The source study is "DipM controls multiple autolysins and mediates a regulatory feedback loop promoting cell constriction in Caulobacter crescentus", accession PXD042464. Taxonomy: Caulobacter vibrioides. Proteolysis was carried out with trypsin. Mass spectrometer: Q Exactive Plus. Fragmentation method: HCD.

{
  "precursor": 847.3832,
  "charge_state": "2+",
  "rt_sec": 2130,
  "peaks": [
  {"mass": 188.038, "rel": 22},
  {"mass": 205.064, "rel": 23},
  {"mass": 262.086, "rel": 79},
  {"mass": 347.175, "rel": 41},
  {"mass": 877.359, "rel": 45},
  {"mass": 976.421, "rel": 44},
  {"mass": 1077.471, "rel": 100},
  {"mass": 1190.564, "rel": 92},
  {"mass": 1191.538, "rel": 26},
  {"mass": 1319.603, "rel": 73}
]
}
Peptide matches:
1) GM[Oxidation]GLEITVEDEAEER, probability 0.99
Modified residues: oxidation on M2
Calculated mass: 1692.7512 Da
Precursor mass error: +0.4 ppm
Cleavages seen: 7 of 14
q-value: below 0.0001
Protein's organism: Caulobacter vibrioides
Precursor neutral mass: 1692.752 Da
Matched peaks:
y7 877.359
y8 976.421
y9 1077.471
y10 1190.564
y11 1319.603
b2 205.064
b3 262.086